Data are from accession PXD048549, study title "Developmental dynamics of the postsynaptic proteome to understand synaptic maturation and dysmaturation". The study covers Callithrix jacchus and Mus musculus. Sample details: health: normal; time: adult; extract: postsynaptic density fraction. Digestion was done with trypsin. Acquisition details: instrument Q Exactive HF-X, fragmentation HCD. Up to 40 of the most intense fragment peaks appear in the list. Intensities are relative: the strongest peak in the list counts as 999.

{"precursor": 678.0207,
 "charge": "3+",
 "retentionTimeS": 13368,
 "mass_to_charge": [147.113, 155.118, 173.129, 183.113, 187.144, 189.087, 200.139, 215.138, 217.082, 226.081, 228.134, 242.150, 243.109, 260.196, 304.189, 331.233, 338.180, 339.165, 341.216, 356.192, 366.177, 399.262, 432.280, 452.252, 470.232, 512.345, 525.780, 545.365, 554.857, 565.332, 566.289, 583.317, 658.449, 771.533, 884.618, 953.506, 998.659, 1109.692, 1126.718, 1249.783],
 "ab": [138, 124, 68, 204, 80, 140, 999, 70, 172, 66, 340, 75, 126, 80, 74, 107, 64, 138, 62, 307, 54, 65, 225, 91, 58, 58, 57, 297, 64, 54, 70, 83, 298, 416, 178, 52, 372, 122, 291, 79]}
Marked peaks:
y1 147.113
b2 217.082
a2 189.087
Candidates, best first: {"SELNQTIQELEETLKEK": "60%"}
Measured neutral mass: 2031.040 Da
Further peaks fit a co-eluting peptide: NLQNLLILTAIK (2+, m/z 677.43): b2 228.134, y2 260.196, y3 331.233, b3 356.192, y4 432.280, b4 470.232, y5 545.365, b5 583.317, y6 658.449, y7 771.533, y8 884.618, y9 998.659, y10 1126.718